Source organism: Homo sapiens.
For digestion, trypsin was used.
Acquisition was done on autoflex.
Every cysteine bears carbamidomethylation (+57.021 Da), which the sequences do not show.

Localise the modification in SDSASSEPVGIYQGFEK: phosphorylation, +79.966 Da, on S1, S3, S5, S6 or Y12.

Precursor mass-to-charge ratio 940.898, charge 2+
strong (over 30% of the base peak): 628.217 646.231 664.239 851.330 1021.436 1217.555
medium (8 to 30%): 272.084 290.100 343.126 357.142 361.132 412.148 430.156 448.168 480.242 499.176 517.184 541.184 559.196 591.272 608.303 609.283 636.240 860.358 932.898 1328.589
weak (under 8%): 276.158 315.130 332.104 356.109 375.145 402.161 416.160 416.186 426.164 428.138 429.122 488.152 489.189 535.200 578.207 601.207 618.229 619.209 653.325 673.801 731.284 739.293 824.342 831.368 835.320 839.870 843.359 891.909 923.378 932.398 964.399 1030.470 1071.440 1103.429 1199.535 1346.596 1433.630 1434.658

y6 at 851.330, y8 at 1021.436 and y10 at 1217.555: consistent with Y12, not with S6. y6 at 851.330, y8 at 1021.436 and y10 at 1217.555: consistent with Y12, not with S5. Modification at Y12 explains y6 at 851.330, y8 at 1021.436 and y10 at 1217.555; modification at S3 does not. Site: Y12. Peptide: SDSASSEPVGIY[Phospho]QGFEK.

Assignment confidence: 0.99
Marked peaks: 272.08 b3-H2O | 276.16 y2 | 290.10 b3 | 343.13 b4-H2O | 361.13 b4 | 430.16 b5-H2O | 448.17 b5 | 480.24 y4 | 517.18 b6-H2O | 535.20 b6 | 591.27 y5-NH3 | 608.30 y5 | 609.28 y10(2+) | 646.23 b7-H2O | 664.24 b7 | 673.80 y11(2+) | 831.37 y15-NH3(2+) | 839.87 y15(2+) | 851.33 y6 | 860.36 b9 | 891.91 precursor-H3PO4(2+) | 932.40 precursor-NH3(2+) | 932.90 precursor-NH3(2+) 13C | 964.40 y7 | 1021.44 y8 | 1030.47 b11 | 1199.54 y10-H2O | 1217.56 y10 | 1328.59 y11-H2O | 1346.60 y11 | 1433.63 y12